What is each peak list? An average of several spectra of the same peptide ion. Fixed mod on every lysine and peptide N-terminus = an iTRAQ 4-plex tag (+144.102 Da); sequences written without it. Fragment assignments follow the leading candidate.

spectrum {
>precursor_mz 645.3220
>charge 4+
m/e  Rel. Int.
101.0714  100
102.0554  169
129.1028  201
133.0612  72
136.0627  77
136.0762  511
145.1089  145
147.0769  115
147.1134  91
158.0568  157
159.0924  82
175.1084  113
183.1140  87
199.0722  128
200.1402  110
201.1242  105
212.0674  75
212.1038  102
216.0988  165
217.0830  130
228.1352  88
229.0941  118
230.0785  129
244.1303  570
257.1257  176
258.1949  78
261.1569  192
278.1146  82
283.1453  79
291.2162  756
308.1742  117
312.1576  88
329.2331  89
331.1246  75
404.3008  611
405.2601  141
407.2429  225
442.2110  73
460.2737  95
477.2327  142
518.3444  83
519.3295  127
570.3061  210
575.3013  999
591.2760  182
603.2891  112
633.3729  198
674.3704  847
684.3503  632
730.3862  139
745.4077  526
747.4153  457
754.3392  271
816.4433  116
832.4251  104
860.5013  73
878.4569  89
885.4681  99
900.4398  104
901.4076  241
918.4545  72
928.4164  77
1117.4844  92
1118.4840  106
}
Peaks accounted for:
y1 291.2162
b4 684.3503
y2 404.3008
Y immonium 136.0762
y5 747.4153
b2 407.2429
b3 570.3061
y4 633.3729
E immonium 102.0554
intact tag 145.1089
y5-NH3 730.3862
y3 519.3295
b1 308.1742
b6-H2O 900.4398
Q immonium 101.0714
int. DNT 331.1246
y6 860.5013
b6 918.4545
Sequence: YVYNFSQVEDNTNINNDLK (confident, 99%)
Modified residues: only the fixed ones
Elemental formula: C108[13C]6H172N28[15N]2O38
Matched intensity: 37%
Bonds covered: 11 of 18

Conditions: The analysed material came from Plasmodium falciparum. Fragmentation technique: HCD.